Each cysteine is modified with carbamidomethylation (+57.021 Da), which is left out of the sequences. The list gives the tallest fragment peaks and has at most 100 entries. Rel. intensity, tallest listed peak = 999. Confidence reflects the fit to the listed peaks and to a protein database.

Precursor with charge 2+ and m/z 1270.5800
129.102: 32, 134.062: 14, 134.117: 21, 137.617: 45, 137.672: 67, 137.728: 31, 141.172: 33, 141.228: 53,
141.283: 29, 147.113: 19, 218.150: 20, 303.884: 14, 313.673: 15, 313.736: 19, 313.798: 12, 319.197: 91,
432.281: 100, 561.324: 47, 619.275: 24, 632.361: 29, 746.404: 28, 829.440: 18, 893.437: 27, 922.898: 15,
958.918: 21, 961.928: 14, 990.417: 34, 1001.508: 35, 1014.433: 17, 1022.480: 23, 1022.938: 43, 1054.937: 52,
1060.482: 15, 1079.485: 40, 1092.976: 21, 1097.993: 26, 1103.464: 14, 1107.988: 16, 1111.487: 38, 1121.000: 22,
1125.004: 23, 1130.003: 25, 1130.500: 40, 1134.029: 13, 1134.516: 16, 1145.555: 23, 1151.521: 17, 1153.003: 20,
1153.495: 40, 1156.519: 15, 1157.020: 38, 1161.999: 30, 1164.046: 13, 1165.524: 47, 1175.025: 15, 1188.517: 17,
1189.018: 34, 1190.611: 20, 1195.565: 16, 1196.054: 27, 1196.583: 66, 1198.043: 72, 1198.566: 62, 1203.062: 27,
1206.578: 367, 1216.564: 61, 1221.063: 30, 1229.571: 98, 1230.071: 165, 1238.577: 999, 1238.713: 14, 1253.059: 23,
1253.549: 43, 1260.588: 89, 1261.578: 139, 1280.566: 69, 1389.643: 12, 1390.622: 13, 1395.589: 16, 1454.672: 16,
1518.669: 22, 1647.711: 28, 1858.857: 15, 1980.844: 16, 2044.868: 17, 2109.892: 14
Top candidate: VKEM[Oxidation]NERLEDEEEM[Oxidation]NAELTAK (prob. 0.99)
Modifications: oxidation on M4 and oxidation on M14
Molecular formula: C102H170N28O43S2
Cleavages seen: 13 of 20
Precursor neutral mass: 2539.145 Da
Order not shown by the fragments: V1-N5, E6-E9
Explained peaks: 129.102 (y1-H2O), 147.113 (y1), 218.150 (y2), 319.197 (y3), 432.281 (y4), 561.324 (y5), 632.361 (y6), 746.404 (y7), 829.440 (y8-CH4SO), 893.437 (y8), 961.928 (y16++), 990.417 (b16++), 1022.480 (y9), 1054.937 (b17++), 1111.487 (b18++), 1145.555 (b9), 1151.521 (y10), 1153.003 (b19-H2O++), 1153.495 (b19-NH3++), 1161.999 (b19++), 1188.517 (b20-H2O++), 1189.018 (b20-NH3++), 1196.583 (b10-CH4SO), 1216.564 (y11-CH4SO), 1238.577 (precursor-CH4SO++), 1260.588 (b10), 1261.578 (precursor-H2O++), 1280.566 (y11), 1395.589 (y12), 1454.672 (b12-CH4SO), 1518.669 (b12), 1647.711 (b13), 1858.857 (y16-CH4SO), 2044.868 (b17-CH4SO)

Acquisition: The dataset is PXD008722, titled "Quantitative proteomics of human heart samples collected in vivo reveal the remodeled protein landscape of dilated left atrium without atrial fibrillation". Derived from Homo sapiens. The sample: material: right atrium biopsy; clinical group: mitral valve regurgitation; fraction: 7. Proteins were proteolysed with trypsin. Setup: Q Exactive, HCD.